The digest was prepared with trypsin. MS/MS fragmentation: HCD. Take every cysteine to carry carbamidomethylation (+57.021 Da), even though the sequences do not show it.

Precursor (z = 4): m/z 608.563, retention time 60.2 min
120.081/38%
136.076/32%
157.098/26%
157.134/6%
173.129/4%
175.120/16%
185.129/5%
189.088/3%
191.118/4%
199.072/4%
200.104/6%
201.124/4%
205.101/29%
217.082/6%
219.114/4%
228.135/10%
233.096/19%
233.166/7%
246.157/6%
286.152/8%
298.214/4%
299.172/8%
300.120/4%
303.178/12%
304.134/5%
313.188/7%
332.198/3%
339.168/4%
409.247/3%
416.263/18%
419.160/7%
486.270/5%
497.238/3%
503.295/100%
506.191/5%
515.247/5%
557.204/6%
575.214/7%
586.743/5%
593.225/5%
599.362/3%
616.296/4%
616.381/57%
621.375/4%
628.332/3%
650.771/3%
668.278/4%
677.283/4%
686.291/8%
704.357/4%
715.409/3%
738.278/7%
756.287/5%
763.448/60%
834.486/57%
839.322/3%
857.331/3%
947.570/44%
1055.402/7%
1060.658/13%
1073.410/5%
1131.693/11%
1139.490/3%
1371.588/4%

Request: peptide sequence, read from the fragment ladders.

With m/z 608.563 and charge 4+, the precursor has a neutral mass of 2430.223 Da.

From a start of water plus a proton (19.018), the y ions read from the C-terminal end:
y1 175.120: +156.102 = R
y2 303.178: +128.058 = Q
y3 416.263: +113.085 = L/I
y4 503.295: +87.032 = S
y5 616.381: +113.086 = L/I
y6 763.448: +147.067 = F
y7 834.486: +71.038 = A
y8 947.570: +113.084 = L/I
y9 1060.658: +113.088 = L/I
y10 1131.693: +71.035 = A
MH+ minus the last y ion: 1299.54 = a gap (residues unknown)

b series read N-terminus first; origin at a proton (1.007):
b2 233.096: +232.089 = maybe M + T; order not shown
b3 304.134: +71.038 = A
b4 419.160: +115.026 = D
b5 506.191: +87.031 = S
b6 593.225: +87.034 = S
b7 756.287: +163.062 = Y
b8 857.331: +101.044 = T
b10 1073.410: +216.079 = maybe D + T, or E + S; order not shown
b ion 1371.588: +298.178 = a gap (residues unknown)

The complement of y 1131.693 lies 227.13 from b 1073.410: maybe A + R, or L/I + N, or Q + V; order not shown

From these steps alone: [gap 232.089]ADSSYT[gap 216.079][gap 227.13]ALLAFLSLQR. Read L as L or I.

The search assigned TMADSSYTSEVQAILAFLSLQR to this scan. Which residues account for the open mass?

- TM: calculated 232.088, observed 232.089
- SE: calculated 216.075, observed 216.079
- VQ: calculated 227.127, observed 227.13
Calculated mass 2430.210 Da; observed 2430.223 Da.

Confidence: 99%
What each peak is: 120.08 (imm. F), 136.08 (imm. Y), 157.13 (int. AI-CO), 173.13 (int. LS-CO), 175.12 (y1), 185.13 (int. AI), 189.09 (int. TS), 191.12 (int. AF-CO), 199.07 (int. SE-H2O), 200.10 (int. QA), 201.12 (int. LS), 205.10 (a2), 217.08 (int. SE), 219.11 (int. AF), 228.14 (int. VQ), 233.10 (b2), 286.15 (y2-NH3), 298.21 (int. AIL), 299.17 (int. VQA), 303.18 (y2), 304.13 (b3), 313.19 (int. QAI), 332.20 (int. LAF), 416.26 (y3), 419.16 (b4), 486.27 (y4-NH3), 503.30 (y4), 506.19 (b5), 575.21 (b6-H2O), 593.23 (b6), 616.38 (y5), 621.38 (y11-H2O++), 738.28 (b7-H2O), 756.29 (b7), 763.45 (y6), 834.49 (y7), 839.32 (b8-H2O), 857.33 (b8), 947.57 (y8), 1055.40 (b10-H2O), 1060.66 (y9), 1073.41 (b10), 1131.69 (y10), 1371.59 (b13)